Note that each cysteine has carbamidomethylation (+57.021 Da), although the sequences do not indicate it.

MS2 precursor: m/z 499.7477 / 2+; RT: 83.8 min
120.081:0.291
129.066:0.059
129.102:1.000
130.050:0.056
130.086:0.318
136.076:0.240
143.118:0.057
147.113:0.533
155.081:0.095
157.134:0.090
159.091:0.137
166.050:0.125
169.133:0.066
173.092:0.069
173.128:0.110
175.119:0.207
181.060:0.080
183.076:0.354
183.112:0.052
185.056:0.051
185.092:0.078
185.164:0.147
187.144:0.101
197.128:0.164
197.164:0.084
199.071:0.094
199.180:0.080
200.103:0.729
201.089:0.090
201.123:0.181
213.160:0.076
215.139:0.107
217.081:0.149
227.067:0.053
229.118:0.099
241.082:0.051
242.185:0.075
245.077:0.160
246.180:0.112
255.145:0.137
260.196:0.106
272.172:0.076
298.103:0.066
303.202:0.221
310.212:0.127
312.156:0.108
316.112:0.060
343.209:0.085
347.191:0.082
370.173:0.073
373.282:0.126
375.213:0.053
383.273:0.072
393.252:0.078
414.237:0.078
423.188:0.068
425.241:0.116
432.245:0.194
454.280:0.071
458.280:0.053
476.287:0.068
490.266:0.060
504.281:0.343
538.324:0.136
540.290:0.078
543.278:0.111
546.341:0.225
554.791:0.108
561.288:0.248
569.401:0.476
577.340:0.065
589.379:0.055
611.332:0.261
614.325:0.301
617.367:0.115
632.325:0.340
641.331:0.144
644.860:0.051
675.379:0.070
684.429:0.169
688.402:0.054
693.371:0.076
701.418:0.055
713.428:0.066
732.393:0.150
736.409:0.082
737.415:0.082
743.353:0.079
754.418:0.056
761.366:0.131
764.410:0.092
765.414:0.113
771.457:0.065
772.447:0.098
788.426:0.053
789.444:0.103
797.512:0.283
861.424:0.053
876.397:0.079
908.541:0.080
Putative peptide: EDLTM(+15.99)FVK
Match confidence: 90%
Calculated mass: 997.4790 Da
Error: +1.8 ppm
Bonds covered: 6 of 7
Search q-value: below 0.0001
Protein: Prolyl 3-hydroxylase 2 (P3H2, Q8IVL5)
Protein positions: 366-373
Residues the ladder does not order: E1-D2
Annotation:
120.081	imm F
129.102	y1-H2O
130.086	y1-NH3
147.113	y1
217.081	a2
227.067	b2-H2O
245.077	b2
246.180	y2
393.252	y3
476.287	y4-CH4SO
540.290	y4
641.331	y5
736.409	y6-H2O
754.418	y6

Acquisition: Derived from Homo sapiens. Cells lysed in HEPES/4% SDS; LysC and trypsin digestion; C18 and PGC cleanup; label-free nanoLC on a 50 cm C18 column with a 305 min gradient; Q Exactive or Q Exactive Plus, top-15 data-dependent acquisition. Recorded for this sample: strain: SUM159; material: cancer cells; resistance: MZ1-resistant; extract: total proteome. Proteins were subjected to digestion with trypsin. Fragmentation by HCD.